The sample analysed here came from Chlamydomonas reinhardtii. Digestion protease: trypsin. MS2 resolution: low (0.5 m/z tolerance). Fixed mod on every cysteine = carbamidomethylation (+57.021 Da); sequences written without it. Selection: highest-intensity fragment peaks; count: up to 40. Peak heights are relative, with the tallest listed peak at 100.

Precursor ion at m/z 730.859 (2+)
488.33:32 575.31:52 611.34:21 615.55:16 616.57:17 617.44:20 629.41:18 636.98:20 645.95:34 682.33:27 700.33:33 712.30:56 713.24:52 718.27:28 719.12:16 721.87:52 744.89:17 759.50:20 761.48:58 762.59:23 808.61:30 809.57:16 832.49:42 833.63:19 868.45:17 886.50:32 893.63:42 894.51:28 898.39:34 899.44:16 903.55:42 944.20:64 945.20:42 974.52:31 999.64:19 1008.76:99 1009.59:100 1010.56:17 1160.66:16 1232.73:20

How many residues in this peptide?
Residues: 15.

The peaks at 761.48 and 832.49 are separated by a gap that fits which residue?
Between the peaks lies a gap of 71.01, matching alanine (A), for which the residue mass is 71.04.

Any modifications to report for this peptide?
The answer is no.

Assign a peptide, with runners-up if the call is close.
ASAAGEAAAWSAELR (0.99)

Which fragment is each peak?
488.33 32 y4
575.31 52 y5
611.34 21 b8-H2O
615.55 16 ?
616.57 17 y12²⁺
617.44 20 ?
629.41 18 b8
636.98 20 ?
645.95 34 ?
682.33 27 b9-H2O
700.33 33 b9
712.30 56 ?
713.24 52 ?
718.27 28 ?
719.12 16 ?
721.87 52 prec-H2O²⁺
744.89 17 ?
759.50 20 ?
761.48 58 y6
762.59 23 y6 iso1
808.61 30 ?
809.57 16 ?
832.49 42 y7
833.63 19 y7 iso1
868.45 17 b10-H2O
886.50 32 b10
893.63 42 ?
894.51 28 ?
898.39 34 ?
899.44 16 ?
903.55 42 y8
944.20 64 ?
945.20 42 ?
974.52 31 y9
999.64 19 ?
1008.76 99 ?
1009.59 100 ?
1010.56 17 ?
1160.66 16 y11
1232.73 20 ?

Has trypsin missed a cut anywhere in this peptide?
No missed sites.

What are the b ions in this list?
b8, b9 and b10.